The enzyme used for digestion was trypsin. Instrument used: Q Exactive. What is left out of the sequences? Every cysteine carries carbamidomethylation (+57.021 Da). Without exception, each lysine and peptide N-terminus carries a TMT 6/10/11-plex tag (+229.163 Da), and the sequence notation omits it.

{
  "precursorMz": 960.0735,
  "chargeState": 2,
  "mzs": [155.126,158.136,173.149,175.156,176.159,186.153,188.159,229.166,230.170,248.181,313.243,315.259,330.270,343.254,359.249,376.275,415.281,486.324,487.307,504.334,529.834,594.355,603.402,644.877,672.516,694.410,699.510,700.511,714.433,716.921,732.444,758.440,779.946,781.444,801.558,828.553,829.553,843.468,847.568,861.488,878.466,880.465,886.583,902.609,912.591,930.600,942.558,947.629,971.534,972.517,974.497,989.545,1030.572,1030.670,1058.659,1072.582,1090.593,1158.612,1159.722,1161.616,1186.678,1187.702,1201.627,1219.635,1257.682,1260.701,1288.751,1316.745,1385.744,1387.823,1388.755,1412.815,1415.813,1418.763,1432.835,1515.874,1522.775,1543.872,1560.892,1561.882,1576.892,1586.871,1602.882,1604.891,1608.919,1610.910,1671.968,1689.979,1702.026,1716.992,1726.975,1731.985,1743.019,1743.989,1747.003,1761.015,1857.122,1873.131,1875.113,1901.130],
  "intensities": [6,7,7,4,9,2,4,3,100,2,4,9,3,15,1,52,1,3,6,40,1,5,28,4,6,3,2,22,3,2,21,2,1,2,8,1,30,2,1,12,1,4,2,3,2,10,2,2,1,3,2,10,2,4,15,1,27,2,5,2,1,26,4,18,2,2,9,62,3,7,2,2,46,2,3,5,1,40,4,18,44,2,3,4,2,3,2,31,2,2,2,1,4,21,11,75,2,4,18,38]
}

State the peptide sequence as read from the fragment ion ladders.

Precursor neutral mass is 1918.132 Da (m/z 960.0735, charge state 2+).

y series, C-terminal residue first, counted from water plus a proton (19.018):
y1 376.275: +357.257 = K(+229.16)
y2 504.334: +128.059 = Q
y3 603.402: +99.068 = V
y4 732.444: +129.042 = E
y5 861.488: +129.044 = E
y6 989.545: +128.057 = Q
y7 1090.593: +101.048 = T
y8 1219.635: +129.042 = E
y9 1576.892: +357.257 = K(+229.16)
MH+ - last y ion: 342.25 = L/I with the terminal +229.16

b series read N-terminus first; origin at a proton (1.007):
b1 343.254: +342.247 = L/I with the terminal +229.16
b2 700.511: +357.257 = K(+229.16)
b3 829.553: +129.042 = E
b4 930.600: +101.047 = T
b5 1058.659: +128.059 = Q
b6 1187.702: +129.043 = E
b7 1316.745: +129.043 = E
b8 1415.813: +99.068 = V
b9 1543.872: +128.059 = Q
MH+ minus water minus the last b ion: 357.26 = K(+229.16)

Match = LKETQEEVQK, mass (calc.) = 1918.134 Da. Note that the steps do not separate L from I.

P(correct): 99%
Peak labels: 376.275 [y1], 504.334 [y2], 603.402 [y3], 732.444 [y4], 861.488 [y5], 989.545 [y6], 1090.593 [y7], 1219.635 [y8], 1576.892 [y9], 343.254 [b1], 700.511 [b2], 829.553 [b3], 930.600 [b4], 1058.659 [b5], 529.834 [b5(2+)], 1187.702 [b6], 594.355 [b6(2+)], 1316.745 [b7], 1415.813 [b8], 1543.872 [b9], 359.249 [y1-17], 486.324 [y2-18], 487.307 [y2-17], 714.433 [y4-18], 971.534 [y6-18], 972.517 [y6-17], 1072.582 [y7-18], 1201.627 [y8-18], 779.946 [y9-18(2+)], 912.591 [b4-18], 315.259 [a1], 672.516 [a2], 801.558 [a3], 902.609 [a4], 1030.670 [a5], 1288.751 [a7], 1387.823 [a8], 1515.874 [a9], 230.170 [intact tag]